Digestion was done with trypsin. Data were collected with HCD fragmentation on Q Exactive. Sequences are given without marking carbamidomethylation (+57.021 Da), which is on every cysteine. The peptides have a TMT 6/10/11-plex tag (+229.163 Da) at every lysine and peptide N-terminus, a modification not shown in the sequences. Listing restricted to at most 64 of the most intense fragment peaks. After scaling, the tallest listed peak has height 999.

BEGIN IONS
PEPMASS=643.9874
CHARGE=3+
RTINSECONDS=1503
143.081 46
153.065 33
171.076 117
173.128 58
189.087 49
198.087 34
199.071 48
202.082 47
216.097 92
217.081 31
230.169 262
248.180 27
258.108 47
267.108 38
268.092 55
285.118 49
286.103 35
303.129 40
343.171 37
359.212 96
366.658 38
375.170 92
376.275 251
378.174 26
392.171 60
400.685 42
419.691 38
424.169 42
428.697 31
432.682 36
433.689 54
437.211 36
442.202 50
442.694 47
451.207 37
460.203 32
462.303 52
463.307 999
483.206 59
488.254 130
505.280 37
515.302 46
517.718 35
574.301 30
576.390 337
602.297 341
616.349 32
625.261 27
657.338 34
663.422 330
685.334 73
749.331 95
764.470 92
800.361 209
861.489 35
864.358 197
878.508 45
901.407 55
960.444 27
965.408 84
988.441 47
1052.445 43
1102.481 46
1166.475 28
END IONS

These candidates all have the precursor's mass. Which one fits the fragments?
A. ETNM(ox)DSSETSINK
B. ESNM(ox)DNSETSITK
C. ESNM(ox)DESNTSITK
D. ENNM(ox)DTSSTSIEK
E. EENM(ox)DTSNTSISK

Candidate E.

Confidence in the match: near certain, 99%
Labelled peaks: internal-TS-H2O at 171.076, internal-TS at 189.087, internal-NT-H2O at 198.087, internal-DT-H2O at 199.071, internal-SN at 202.082, internal-NT at 216.097, internal-DT at 217.081, intact tag at 230.169, internal-TSN-H2O at 285.118, internal-TSN at 303.129, b(1) at 359.212, y(1) at 376.275, y(2) at 463.307, b(2) at 488.254, a(3) at 574.301, y(3) at 576.390, b(3) at 602.297, y(4) at 663.422, b(4)-CH4SO at 685.334, b(4) at 749.331, y(5) at 764.470, b(5)-CH4SO at 800.361, y(6)-NH3 at 861.489, b(5) at 864.358, y(6) at 878.508, b(6)-CH4SO at 901.407, b(6) at 965.408, b(7)-CH4SO at 988.441, b(7) at 1052.445, b(8)-CH4SO at 1102.481, b(8) at 1166.475